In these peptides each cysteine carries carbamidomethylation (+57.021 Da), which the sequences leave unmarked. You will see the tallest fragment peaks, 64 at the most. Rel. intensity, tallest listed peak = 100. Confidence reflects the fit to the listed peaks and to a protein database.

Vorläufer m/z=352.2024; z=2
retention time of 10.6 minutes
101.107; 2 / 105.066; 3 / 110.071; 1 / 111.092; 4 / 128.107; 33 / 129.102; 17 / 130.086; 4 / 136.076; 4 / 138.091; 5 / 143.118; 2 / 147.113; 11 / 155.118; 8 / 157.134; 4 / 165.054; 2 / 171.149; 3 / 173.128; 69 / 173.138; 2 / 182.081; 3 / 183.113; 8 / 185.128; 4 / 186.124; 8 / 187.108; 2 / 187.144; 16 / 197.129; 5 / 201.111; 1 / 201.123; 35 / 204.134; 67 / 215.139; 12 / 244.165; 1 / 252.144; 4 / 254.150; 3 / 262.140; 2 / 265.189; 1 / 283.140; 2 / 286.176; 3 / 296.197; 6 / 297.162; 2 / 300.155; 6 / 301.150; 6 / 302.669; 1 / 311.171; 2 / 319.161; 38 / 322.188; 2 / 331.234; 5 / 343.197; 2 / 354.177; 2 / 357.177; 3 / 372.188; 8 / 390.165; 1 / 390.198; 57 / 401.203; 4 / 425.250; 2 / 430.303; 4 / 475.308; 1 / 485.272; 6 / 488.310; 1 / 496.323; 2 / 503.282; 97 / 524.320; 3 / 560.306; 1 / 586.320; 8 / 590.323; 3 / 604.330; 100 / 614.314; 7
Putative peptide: VTLADGK
Est. probability: 99%
Runners-up: none found
Monoisotopic mass: 702.3912 Da; Error: -1.4 ppm; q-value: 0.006
Fragment matches:
| m/z | ion |
|---|---|
| 604.330 | y6 |
| 503.282 | y5 |
| 173.128 | a2 |
| 204.134 | y2 |
| 390.198 | y4 |
| 319.161 | y3 |
| 201.123 | b2 |
| 129.102 | y1-H2O |
| 187.144 | int(TL-CO) |
| 215.139 | int(TL) |
| 147.113 | y1 |
| 186.124 | y2-H2O |
| 183.113 | b2-H2O |
| 586.320 | y6-H2O |
| 372.188 | y4-H2O |
| 301.150 | y3-H2O |
| 485.272 | y5-H2O |
| 300.155 | int(LAD) |
| 296.197 | b3-H2O |
| 197.129 | int(TL-H2O) |
| 130.086 | y1-NH3 |
| 252.144 | y5^2 |
| 185.128 | int(LA) |
| 401.203 | int(TLAD) |
| 157.134 | int(LA-CO) |
| 286.176 | int(TLA) |
| 357.177 | int(LADG) |
| 187.108 | y2-NH3 |
| 343.197 | precursor-H2O^2 |
| 101.107 | immonium K |
| 302.669 | y6^2 |

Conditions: The digestion used trypsin. Fragmentation: HCD; instrument: Orbitrap Exploris 480.